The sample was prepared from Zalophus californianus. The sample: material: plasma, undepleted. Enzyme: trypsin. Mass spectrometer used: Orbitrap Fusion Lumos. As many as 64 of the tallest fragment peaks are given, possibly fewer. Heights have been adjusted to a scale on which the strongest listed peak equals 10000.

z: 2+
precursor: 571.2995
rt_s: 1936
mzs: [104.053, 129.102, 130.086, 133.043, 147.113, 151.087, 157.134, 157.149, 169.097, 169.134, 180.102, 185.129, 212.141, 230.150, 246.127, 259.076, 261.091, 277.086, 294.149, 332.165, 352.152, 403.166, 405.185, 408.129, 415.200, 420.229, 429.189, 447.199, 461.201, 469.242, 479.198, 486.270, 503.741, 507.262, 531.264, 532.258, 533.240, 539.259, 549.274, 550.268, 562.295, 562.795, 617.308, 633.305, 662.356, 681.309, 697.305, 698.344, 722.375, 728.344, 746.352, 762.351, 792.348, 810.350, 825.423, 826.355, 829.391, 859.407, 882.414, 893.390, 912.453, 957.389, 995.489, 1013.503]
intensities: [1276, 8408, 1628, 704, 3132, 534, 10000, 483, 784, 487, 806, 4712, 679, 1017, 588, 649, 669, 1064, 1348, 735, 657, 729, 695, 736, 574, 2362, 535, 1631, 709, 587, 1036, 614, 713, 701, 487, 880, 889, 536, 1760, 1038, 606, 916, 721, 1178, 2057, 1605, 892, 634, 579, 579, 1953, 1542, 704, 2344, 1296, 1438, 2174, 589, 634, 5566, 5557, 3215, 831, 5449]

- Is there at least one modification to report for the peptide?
  Yes. Reportable: carbamidomethylation on C7.

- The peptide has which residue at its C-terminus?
  Lysine, symbol K.

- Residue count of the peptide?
  9 residues in total.

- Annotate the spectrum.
  y1-H2O 129.102, y1-NH3 130.086, imm C(cam) 133.043, y1 147.113, b2-H2O 212.141, b2 230.150, TSY internal 352.152, LEC[Carbamidomethyl] internal 403.166, y3 420.229, y8^2 507.262, y4-H2O 531.264, y4 549.274, prec-H2O^2 562.295, prec-NH3^2 562.795, y5 662.356, b6 722.375, y6 825.423, b7 882.414, y7 912.453, b8 995.489, y8 1013.503

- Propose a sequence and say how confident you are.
  KTSYLEC[Carbamidomethyl]IK 0.99
Another precursor seems to contribute: ALM[Oxidation]EMQQM[Oxidation]K (2+), giving b2 185.129, y2 294.149, b3 332.165, y4 550.268, y5 681.309, y6 810.350, y7 957.389